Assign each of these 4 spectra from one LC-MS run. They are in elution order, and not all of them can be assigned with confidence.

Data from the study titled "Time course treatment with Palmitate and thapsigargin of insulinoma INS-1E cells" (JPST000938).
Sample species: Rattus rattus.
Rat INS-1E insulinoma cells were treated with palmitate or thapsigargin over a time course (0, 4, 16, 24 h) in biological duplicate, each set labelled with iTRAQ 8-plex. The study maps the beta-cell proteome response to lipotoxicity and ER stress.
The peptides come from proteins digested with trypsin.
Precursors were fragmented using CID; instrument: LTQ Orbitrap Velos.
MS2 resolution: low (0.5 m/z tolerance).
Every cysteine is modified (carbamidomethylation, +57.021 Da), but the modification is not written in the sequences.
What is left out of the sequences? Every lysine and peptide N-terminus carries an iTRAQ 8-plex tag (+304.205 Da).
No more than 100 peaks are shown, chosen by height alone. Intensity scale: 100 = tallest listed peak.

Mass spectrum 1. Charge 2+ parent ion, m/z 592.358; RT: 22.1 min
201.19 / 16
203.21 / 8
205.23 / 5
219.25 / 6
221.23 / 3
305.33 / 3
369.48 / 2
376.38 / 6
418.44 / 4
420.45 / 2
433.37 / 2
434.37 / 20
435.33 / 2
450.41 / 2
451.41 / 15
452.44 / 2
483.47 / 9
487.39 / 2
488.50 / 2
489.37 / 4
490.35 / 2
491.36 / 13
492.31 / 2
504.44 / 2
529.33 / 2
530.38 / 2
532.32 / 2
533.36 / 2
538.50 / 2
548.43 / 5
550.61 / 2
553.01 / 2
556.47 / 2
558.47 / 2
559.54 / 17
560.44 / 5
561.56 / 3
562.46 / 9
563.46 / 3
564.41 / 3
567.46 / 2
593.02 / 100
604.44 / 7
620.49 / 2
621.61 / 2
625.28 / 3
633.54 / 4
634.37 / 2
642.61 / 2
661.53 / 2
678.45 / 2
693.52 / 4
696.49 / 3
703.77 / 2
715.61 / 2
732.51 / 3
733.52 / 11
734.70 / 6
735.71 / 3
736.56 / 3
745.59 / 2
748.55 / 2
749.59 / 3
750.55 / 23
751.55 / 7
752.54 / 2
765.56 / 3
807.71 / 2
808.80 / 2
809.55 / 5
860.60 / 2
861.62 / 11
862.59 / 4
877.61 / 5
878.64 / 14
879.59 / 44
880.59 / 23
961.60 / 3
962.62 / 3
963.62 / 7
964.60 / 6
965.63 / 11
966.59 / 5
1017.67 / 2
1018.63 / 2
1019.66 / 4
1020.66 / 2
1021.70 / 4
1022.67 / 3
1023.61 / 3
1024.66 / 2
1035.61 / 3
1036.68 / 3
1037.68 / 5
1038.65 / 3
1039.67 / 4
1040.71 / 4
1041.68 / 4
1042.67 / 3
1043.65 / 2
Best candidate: unassigned

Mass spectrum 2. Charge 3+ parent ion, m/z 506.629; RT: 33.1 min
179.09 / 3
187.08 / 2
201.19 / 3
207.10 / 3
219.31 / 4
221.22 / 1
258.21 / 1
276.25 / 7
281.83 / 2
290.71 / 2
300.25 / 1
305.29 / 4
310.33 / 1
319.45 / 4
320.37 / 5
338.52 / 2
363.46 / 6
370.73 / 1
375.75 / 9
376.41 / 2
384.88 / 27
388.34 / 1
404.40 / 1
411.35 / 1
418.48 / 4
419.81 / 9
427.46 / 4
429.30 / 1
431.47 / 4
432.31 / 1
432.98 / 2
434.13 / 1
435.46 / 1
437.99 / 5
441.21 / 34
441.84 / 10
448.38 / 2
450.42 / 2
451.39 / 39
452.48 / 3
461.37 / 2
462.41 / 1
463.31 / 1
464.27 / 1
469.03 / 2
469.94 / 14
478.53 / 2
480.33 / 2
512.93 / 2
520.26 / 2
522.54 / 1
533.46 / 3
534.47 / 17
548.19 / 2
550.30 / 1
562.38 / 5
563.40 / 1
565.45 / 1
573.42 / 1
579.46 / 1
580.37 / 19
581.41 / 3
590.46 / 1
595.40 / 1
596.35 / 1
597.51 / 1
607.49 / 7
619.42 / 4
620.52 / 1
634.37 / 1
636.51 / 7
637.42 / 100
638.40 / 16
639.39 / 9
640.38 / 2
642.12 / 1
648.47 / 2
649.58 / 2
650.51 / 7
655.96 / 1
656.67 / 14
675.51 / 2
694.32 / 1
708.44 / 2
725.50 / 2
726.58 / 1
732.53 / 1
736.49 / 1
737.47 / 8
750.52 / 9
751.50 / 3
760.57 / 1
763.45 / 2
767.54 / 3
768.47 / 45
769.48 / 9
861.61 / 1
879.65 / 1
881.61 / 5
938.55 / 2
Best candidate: FTNTIGEK, 45%; something unlisted, 55%
Fragment ions:
375.75 → y4(2+) or b4-18(2+)
384.88 → b4(2+)
441.21 → b5(2+)
451.39 → y1
452.48 → y1 isotope
469.94 → b6(2+)
534.47 → b7(2+)
562.38 → y2-18
563.40 → y2-18 isotope
580.37 → y2
581.41 → y2 isotope
619.42 → y3-18
620.52 → y3-18 isotope
637.42 → y3
638.40 → y3 isotope
750.52 → y4
751.50 → y4 isotope
768.47 → b4
769.48 → b4 isotope
881.61 → b5
938.55 → b6

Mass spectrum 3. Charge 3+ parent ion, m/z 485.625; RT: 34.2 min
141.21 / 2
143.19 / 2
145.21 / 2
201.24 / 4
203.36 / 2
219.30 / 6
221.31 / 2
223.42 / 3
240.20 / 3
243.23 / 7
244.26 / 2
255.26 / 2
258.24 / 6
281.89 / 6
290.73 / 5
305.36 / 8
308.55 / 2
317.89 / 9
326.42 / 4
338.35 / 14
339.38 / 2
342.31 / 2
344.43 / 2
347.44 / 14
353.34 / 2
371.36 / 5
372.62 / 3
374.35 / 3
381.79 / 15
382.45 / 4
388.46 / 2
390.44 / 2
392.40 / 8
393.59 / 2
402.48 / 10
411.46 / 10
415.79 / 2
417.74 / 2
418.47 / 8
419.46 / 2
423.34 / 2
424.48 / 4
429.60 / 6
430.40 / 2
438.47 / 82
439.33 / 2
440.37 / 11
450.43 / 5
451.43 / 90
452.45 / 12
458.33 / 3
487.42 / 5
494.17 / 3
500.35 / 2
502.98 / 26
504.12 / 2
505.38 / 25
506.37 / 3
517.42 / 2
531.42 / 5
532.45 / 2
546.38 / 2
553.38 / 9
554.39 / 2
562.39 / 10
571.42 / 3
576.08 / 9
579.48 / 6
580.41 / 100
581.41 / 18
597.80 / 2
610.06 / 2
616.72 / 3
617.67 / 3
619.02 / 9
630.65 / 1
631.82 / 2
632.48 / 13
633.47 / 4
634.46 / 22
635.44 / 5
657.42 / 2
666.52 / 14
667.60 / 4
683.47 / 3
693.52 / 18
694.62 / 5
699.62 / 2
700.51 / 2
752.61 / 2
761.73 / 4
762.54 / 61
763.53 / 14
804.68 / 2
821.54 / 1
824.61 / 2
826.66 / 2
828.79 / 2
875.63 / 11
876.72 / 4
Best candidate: SIEQLEK, 90%
Fragment ions:
317.89 → b3(2+)
347.44 → y3(2+)
381.79 → b4(2+)
392.40 → b1
393.59 → b1 isotope
402.48 → y4-18(2+)
411.46 → y4(2+)
438.47 → b5(2+)
451.43 → y1
452.45 → y1 isotope
502.98 → b6(2+)
505.38 → b2
506.37 → b2 isotope
562.39 → y2-18
580.41 → y2
581.41 → y2 isotope
634.46 → b3
635.44 → b3 isotope
693.52 → y3
694.62 → y3 isotope
762.54 → b4
763.53 → b4 isotope
821.54 → y4
875.63 → b5
876.72 → b5 isotope

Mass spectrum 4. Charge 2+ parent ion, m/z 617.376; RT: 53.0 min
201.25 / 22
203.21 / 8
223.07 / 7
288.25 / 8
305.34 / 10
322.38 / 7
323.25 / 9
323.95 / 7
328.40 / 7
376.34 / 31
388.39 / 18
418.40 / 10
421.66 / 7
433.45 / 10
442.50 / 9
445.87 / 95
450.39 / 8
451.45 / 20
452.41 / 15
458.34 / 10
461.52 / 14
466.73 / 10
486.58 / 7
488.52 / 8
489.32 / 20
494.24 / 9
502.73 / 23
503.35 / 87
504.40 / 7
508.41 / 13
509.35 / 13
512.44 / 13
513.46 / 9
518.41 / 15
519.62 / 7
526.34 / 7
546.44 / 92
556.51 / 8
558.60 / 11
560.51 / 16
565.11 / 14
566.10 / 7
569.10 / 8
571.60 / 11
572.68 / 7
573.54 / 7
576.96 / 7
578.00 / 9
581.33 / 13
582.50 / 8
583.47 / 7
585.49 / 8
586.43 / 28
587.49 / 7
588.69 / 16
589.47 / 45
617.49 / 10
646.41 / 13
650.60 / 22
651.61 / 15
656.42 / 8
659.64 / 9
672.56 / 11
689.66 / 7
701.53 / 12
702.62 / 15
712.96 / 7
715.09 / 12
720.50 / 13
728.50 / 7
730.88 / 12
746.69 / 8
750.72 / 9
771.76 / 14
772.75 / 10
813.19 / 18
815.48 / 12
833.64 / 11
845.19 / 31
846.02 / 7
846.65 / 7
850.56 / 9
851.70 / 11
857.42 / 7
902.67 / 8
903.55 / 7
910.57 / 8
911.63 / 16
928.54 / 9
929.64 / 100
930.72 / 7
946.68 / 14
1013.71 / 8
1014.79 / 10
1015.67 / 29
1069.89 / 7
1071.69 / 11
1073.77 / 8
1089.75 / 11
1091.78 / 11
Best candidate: no confident match